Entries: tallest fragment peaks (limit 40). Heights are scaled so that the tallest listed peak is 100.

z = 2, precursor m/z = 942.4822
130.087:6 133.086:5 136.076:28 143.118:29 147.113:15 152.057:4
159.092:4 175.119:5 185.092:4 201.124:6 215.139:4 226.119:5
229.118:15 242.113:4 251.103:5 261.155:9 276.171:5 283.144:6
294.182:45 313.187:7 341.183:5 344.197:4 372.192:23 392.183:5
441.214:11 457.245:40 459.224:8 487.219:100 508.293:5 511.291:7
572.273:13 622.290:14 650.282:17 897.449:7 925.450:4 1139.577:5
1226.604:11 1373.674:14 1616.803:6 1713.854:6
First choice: (+57.02)-LPSGVFSLEFQDFVNK [90%]
Monoisotopic mass: 1882.9465 Da; Bonds covered: 8 of 15; Taxon: Mus musculus; Neutral mass: 1882.950 Da
Ions assigned: y1-NH3 (130.09); a1 (143.12); y1 (147.11); PSG internal (242.11); y2 (261.16); PSGV internal (341.18); b5 (511.29); y7 (897.45); y9 (1139.58); y10 (1226.60); y11 (1373.67); y14 (1616.80); y15 (1713.85)

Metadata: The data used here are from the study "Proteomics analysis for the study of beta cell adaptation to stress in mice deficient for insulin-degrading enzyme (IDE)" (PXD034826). Material from Mus musculus was analysed. Sample conditions: strain: NOD; material: pancreatic islets. Protease for the digest: trypsin. The instrument in this experiment was timsTOF. Where isotope peaks gave a fragment's charge, it was converted to its singly charged m/z.